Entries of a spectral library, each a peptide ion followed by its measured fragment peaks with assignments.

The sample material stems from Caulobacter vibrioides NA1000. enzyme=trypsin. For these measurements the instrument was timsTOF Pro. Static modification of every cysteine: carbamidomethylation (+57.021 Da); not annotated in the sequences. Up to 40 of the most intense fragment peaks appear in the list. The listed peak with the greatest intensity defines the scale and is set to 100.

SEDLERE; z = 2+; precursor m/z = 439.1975
242.0054	3	?
251.1164	5	?
266.1333	3	?
285.5097	4	?
287.1308	4	y2-NH3
298.0460	3	?
304.1559	3	?
304.1707	3	?
314.0930	4	?
328.5973	4	?
358.1294	4	?
385.8124	5	?
398.1233	3	?
400.9688	3	?
407.1725	3	?
410.1464	3	?
415.1941	6	y3-H2O
417.2158	3	?
417.2481	4	?
433.2011	17	y3
483.0246	3	?
485.9833	3	?
511.3004	32	?
514.2653	8	?
532.2701	21	?
546.2864	35	y4
547.2566	6	?
582.3387	17	?
621.3102	13	?
626.2713	3	?
643.2914	15	?
644.3151	3	?
661.2895	7	?
661.3136	100	y5
663.3469	3	?
665.3233	4	?
736.4102	7	?
772.3422	6	y6-H2O
790.3265	6	?
790.3561	20	y6
Estimated probability: 0.99